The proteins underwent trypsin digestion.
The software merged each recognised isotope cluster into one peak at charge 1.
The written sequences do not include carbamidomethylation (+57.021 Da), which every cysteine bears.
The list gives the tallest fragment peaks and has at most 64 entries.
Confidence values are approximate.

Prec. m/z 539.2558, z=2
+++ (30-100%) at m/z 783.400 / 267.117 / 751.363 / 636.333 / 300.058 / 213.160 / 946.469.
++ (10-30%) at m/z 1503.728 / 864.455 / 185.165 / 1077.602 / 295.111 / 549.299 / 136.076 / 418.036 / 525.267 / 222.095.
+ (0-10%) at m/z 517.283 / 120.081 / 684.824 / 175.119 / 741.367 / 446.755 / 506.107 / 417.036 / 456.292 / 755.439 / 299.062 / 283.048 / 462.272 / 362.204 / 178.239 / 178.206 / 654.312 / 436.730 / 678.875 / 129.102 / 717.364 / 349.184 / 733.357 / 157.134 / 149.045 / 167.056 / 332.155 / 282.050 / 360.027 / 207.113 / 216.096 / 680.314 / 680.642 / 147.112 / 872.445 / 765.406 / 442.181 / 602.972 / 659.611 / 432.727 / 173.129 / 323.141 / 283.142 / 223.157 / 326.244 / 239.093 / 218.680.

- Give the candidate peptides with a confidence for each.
  MYFSSISSR - 99%

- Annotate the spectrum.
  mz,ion
175.12,y1
349.18,y3
462.27,y4
549.30,y5
636.33,y6
783.40,y7
946.47,y8
295.11,b2
442.18,b3
332.16,y3-NH3
267.12,a2
120.08,imm F
136.08,imm Y

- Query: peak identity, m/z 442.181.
  The peak at m/z 442.181 is b3: the first 3 residues (MYF), charge 1+.